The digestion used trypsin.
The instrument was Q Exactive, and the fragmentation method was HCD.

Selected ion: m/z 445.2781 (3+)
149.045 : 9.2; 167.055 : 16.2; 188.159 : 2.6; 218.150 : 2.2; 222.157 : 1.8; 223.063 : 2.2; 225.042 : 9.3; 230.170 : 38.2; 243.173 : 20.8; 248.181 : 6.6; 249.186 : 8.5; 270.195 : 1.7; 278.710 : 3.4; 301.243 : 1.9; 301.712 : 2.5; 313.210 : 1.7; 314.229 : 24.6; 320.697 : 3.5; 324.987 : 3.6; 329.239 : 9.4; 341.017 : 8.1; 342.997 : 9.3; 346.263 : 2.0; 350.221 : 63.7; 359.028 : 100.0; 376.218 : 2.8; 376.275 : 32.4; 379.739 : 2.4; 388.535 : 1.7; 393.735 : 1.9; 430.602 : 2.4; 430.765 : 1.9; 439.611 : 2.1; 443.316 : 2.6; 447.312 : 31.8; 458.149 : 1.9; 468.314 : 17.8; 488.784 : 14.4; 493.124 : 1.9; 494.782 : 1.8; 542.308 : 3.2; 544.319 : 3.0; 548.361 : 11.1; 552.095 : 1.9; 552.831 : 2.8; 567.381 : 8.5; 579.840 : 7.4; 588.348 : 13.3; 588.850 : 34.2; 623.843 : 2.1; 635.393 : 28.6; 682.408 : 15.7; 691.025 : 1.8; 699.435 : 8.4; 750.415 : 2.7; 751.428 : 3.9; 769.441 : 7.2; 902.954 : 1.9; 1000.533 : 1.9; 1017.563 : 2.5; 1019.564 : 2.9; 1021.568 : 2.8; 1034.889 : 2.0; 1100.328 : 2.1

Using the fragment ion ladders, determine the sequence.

With m/z 445.2781 and charge 3+, the precursor has a neutral mass of 1332.812 Da.

y-ion ladder, read starting at the C-terminus, from H2O plus a proton (19.018):
y1 376.275: +357.257 = K(+229.16)
y2 447.312: +71.037 = A
y3 548.361: +101.049 = T
y4 635.393: +87.032 = S
y5 750.415: +115.022 = D
Delta mass, final y ion to intact peptide (MH+): 583.40 = a stretch that the mass alone does not identify

b series (read from the N-terminus; start 1.007, a proton):
b1 329.239: +328.232 = V with the terminal +229.16
b(n) 699.435: +370.196 = a stretch that the mass alone does not identify

Joining the ladders at b 329.239 and y 750.415: 255.17 = a gap consistent with R + V

Result: [+229.1629]-V[255.17 Da]DSTAK[+229.1629], incomplete where a mass is shown.

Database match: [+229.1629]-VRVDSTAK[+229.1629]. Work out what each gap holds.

RV accounts for the 255.17 gap (calc. 255.170).
Whole peptide: calculated 1332.813 Da, measured 1332.812.

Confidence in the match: 99%
Identified fragments: 230.170 -> whole tag, 243.173 -> b2++, 301.243 -> a1, 329.239 -> b1, 350.221 -> b4++, 376.275 -> y1, 393.735 -> b5++, 447.312 -> y2, 468.314 -> b2-NH3, 494.782 -> y7-NH3++, 548.361 -> y3, 567.381 -> b3-NH3, 635.393 -> y4, 682.408 -> b4-NH3, 699.435 -> b4, 750.415 -> y5, 769.441 -> b5-NH3